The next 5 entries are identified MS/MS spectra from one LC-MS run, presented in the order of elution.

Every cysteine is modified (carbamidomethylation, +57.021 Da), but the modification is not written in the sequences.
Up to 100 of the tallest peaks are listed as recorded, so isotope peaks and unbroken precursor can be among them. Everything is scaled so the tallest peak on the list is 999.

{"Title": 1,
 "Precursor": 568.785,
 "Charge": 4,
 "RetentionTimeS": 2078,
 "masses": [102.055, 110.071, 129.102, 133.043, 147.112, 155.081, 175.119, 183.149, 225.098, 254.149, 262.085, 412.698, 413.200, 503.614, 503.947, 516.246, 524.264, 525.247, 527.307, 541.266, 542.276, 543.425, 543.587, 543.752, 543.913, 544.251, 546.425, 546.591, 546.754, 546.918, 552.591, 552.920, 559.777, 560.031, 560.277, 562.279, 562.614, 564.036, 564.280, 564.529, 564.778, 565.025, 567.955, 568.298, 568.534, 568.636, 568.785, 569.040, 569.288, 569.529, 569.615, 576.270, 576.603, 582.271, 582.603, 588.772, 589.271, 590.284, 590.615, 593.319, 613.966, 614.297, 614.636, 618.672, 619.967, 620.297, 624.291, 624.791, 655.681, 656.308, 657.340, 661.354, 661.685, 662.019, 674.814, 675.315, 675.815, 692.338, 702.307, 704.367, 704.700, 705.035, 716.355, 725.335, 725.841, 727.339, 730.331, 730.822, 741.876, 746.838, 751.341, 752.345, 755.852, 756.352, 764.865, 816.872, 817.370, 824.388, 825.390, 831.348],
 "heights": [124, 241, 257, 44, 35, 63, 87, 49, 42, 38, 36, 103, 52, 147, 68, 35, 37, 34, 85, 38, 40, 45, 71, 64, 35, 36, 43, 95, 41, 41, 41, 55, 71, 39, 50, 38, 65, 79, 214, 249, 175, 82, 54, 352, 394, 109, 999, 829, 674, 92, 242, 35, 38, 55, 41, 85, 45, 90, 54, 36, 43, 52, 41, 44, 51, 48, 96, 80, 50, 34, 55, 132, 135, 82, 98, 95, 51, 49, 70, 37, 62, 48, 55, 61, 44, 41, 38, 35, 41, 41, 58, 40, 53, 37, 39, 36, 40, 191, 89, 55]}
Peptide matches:
#1 REETGEEKQSSLEEISKHR [99%]
Monoisotopic mass: 2271.1091 Da; Order not shown by the fragments: R1-T4, G5-E6, S10-E14, S16-H18
Annotated peaks: 102.055 (immonium E) | 110.071 (immonium H) | 175.119 (y1) | 516.246 (b4) | 527.307 (y4) | 564.280 (parent-H2O⁴⁺) | 564.529 (parent-NH3⁴⁺) | 564.778 (parent-NH3⁴⁺ isotope) | 565.025 (parent-NH3⁴⁺ 2nd isotope) | 568.785 (parent⁴⁺) | 569.040 (parent⁴⁺ isotope) | 569.288 (parent⁴⁺ 2nd isotope) | 593.319 (y10²⁺) | 657.340 (y11²⁺) | 702.307 (b6) | 816.872 (b14²⁺) | 817.370 (b14²⁺ isotope) | 831.348 (b7)

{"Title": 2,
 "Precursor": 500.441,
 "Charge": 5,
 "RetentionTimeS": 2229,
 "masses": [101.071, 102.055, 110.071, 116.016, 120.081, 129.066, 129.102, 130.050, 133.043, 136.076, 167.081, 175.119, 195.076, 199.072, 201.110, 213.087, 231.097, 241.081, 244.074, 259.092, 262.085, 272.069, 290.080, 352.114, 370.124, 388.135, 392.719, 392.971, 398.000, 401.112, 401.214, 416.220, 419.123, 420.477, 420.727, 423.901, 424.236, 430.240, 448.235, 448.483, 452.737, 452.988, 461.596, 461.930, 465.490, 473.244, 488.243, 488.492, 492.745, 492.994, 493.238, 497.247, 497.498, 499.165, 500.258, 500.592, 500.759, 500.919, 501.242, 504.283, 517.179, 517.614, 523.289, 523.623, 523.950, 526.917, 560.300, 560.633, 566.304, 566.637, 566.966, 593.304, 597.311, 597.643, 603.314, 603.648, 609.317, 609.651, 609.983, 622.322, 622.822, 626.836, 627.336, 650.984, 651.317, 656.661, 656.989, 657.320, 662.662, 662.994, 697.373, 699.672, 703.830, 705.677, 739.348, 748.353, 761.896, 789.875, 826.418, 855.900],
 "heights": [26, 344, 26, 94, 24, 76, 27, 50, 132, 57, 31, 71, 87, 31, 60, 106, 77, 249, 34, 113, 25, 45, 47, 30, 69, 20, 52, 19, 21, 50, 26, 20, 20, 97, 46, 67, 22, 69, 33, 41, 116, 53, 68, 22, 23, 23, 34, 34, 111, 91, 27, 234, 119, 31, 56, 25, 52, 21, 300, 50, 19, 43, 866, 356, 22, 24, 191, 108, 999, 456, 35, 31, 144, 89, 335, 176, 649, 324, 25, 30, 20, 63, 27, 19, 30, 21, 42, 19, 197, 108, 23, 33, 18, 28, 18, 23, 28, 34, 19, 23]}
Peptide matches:
#1 EECEEGEIPRPRPRPQHPER [90%]
Monoisotopic mass: 2497.1881 Da; Order not shown by the fragments: E4-R10, P11-H17, P18-E19
Annotated peaks: 101.071 (immonium Q) | 102.055 (a1) | 110.071 (immonium H) | 133.043 (immonium C(cam)) | 175.119 (y1) | 201.110 (y3²⁺) | 231.097 (a2) | 241.081 (b2-H2O) | 259.092 (b2) | 401.112 (b3-H2O) | 401.214 (y3) | 419.123 (b3) | 423.901 (y10³⁺) | 424.236 (y10³⁺ isotope) | 626.836 (y10-NH3²⁺) | 627.336 (y10-NH3²⁺ isotope)

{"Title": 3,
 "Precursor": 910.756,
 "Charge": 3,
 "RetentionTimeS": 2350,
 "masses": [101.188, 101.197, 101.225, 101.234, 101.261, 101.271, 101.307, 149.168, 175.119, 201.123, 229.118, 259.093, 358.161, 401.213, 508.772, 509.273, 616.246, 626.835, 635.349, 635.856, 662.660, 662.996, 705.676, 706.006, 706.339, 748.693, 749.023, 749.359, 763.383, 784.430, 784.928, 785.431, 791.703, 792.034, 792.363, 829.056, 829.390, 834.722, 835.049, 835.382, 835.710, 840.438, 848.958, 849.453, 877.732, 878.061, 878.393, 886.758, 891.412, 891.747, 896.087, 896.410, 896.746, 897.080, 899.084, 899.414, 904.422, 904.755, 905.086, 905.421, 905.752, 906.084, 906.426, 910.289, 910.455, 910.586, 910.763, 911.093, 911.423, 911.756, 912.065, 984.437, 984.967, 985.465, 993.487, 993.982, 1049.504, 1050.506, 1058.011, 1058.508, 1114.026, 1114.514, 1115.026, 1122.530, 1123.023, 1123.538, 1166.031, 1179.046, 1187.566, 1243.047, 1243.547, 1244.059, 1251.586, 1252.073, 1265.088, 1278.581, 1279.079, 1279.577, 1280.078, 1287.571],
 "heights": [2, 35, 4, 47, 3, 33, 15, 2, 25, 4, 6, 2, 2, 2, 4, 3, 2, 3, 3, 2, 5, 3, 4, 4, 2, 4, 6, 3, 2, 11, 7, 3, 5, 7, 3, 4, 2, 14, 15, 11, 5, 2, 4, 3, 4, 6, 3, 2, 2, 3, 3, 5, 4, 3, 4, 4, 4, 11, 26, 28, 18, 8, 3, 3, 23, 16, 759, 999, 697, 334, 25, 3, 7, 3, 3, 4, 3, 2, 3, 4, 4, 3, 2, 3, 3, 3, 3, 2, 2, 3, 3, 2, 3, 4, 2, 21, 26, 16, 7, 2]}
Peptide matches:
#1 VEEEEECEEGQIPRPRPQHPER [99%]
Monoisotopic mass: 2729.2464 Da; Order not shown by the fragments: C7-E8, G10-I12, P13-R14, P15-R16, P17-H19, P20-E21
Annotated peaks: 175.119 (y1) | 201.123 (a2) | 229.118 (b2) | 259.093 (int. EE) | 358.161 (b3) | 401.213 (y3) | 508.772 (y8²⁺) | 509.273 (y8²⁺ isotope) | 616.246 (b5) | 626.835 (y10-NH3²⁺) | 635.349 (y10²⁺) | 635.856 (y10²⁺ isotope) | 763.383 (y6) | 784.430 (y13²⁺) | 784.928 (y13²⁺ isotope) | 785.431 (y13²⁺ 2nd isotope) | 791.703 (y19³⁺) | 792.034 (y19³⁺ isotope) | 792.363 (y19³⁺ 2nd isotope) | 834.722 (y20³⁺) | 835.049 (y20³⁺ isotope) | 835.382 (y20³⁺ 2nd isotope) | 835.710 (y20³⁺ 3rd isotope) | 840.438 (y14-NH3²⁺) | 848.958 (y14²⁺) | 849.453 (y14²⁺ isotope) | 877.732 (y21³⁺) | 878.061 (y21³⁺ isotope) | 878.393 (y21³⁺ 2nd isotope) | 904.755 (parent-H2O³⁺) | 905.086 (parent-NH3³⁺) | 905.421 (parent-NH3³⁺ isotope) | 905.752 (parent-NH3³⁺ 2nd isotope) | 906.084 (parent-NH3³⁺ 3rd isotope) | 984.437 (b16²⁺) | 984.967 (y16-NH3²⁺) | 985.465 (y16-NH3²⁺ isotope) | 993.487 (y16²⁺) | 993.982 (y16²⁺ isotope) | 1049.504 (y17-NH3²⁺) | 1058.011 (y17²⁺) | 1058.508 (y17²⁺ isotope) | 1114.026 (y18-NH3²⁺) | 1122.530 (y18²⁺) | 1123.023 (y18²⁺ isotope) | 1278.581 (b21²⁺) | 1279.079 (b21²⁺ isotope) | 1279.577 (b21²⁺ 2nd isotope) | 1280.078 (b21²⁺ 3rd isotope)

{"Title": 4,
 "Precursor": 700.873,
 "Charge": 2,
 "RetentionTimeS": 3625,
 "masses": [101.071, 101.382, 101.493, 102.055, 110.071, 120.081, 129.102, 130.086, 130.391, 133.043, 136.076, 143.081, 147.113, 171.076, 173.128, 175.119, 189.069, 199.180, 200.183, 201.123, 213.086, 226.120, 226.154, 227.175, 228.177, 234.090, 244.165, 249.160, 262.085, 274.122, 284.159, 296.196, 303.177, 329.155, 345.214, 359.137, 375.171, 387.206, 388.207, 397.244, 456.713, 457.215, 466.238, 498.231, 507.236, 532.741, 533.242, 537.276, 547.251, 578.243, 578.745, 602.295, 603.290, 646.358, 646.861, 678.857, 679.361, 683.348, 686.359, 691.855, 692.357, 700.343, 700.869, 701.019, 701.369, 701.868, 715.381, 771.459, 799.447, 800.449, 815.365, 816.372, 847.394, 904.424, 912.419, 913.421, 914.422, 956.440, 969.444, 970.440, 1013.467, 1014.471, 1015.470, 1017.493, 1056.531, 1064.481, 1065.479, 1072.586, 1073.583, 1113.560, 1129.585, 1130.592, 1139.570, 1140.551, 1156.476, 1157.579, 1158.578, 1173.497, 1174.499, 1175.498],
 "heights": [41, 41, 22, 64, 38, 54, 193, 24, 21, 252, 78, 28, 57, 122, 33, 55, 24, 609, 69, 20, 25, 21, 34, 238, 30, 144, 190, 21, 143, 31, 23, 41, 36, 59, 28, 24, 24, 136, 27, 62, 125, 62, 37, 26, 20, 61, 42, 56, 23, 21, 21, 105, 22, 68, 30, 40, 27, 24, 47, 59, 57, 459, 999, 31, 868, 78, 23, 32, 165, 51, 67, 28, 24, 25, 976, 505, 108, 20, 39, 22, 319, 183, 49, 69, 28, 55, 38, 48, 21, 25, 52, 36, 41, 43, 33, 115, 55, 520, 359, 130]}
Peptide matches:
#1 GRDPLFLPCTPK [99%]
Monoisotopic mass: 1399.7282 Da; Order not shown by the fragments: G1-D3, P4-F6, P8-C9
Annotated peaks: 120.081 (immonium F) | 129.102 (y1-H2O) | 130.086 (y1-NH3) | 133.043 (immonium C(cam)) | 147.113 (y1) | 226.154 (y2-H2O) | 244.165 (y2) | 329.155 (b3) | 345.214 (y3) | 602.295 (y5) | 686.359 (b6) | 700.869 (parent²⁺) | 701.369 (parent²⁺ isotope) | 701.868 (parent²⁺ 2nd isotope) | 715.381 (y6) | 799.447 (b7) | 800.449 (b7 isotope) | 1056.531 (b9) | 1072.586 (y9) | 1073.583 (y9 isotope) | 1129.585 (a10) | 1130.592 (a10 isotope) | 1139.570 (b10-H2O) | 1140.551 (b10-NH3) | 1157.579 (b10) | 1158.578 (b10 isotope)

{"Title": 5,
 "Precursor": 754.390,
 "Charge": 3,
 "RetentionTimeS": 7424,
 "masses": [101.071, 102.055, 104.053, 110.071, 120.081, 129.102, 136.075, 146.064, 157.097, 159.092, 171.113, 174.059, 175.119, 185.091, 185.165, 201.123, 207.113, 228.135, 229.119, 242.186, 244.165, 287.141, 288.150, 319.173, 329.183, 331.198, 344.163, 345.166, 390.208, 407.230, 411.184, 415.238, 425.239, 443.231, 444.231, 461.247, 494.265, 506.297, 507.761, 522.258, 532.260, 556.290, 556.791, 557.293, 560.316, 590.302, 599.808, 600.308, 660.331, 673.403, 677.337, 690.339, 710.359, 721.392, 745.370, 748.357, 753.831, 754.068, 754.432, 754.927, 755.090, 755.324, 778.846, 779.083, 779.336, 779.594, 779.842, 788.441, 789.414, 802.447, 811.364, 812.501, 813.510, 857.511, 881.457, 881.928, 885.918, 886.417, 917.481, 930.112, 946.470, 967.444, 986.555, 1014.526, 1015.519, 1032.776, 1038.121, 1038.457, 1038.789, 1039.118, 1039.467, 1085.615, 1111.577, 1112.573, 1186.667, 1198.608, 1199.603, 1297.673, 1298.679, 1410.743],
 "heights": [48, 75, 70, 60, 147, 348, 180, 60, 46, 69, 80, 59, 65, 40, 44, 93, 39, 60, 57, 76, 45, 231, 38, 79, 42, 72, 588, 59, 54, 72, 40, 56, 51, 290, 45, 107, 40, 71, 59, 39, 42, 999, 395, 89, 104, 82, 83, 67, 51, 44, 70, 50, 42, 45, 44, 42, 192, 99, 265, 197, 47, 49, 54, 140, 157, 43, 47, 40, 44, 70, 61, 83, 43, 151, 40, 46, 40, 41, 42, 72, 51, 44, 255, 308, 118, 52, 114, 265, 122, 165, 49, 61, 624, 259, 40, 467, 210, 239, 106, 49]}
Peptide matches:
#1 [+42.0106]-MLGVFSSSIVSPPDELVAAGSR [99%]
Monoisotopic mass: 2260.1409 Da; Order not shown by the fragments: G20-S21
Annotated peaks: 102.055 (immonium E) | 104.053 (immonium M) | 120.081 (immonium F) | 129.102 (int. GV-CO) | 146.064 (a1) | 157.097 (int. GV) | 171.113 (int. LG) | 174.059 (b1) | 175.119 (y1) | 185.091 (int. SP) | 201.123 (int. SI) | 287.141 (b2) | 319.173 (y3) | 344.163 (b3) | 345.166 (b3 isotope) | 390.208 (y4) | 415.238 (a4) | 443.231 (b4) | 444.231 (b4 isotope) | 461.247 (y5) | 507.761 (y10²⁺) | 556.290 (y11²⁺) | 556.791 (y11²⁺ isotope) | 557.293 (y11²⁺ 2nd isotope) | 560.316 (y6) | 590.302 (b5) | 599.808 (y12²⁺) | 600.308 (y12²⁺ isotope) | 673.403 (y7) | 677.337 (b6) | 802.447 (y8) | 917.481 (y9) | 946.470 (b9-H2O) | 1014.526 (y10) | 1111.577 (y11) | 1112.573 (y11 isotope) | 1198.608 (y12) | 1199.603 (y12 isotope) | 1297.673 (y13) | 1298.679 (y13 isotope) | 1410.743 (y14)

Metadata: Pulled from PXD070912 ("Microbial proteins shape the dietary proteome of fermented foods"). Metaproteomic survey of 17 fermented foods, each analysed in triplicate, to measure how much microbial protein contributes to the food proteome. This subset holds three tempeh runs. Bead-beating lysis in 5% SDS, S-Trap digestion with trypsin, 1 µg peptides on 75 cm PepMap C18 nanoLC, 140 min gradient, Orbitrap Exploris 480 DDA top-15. Recorded for this sample: material: tempeh; extract: SDS lysate, S-Trap tryptic peptides. The sample was digested using trypsin. Which instrument and fragmentation? Orbitrap Exploris 480 and HCD.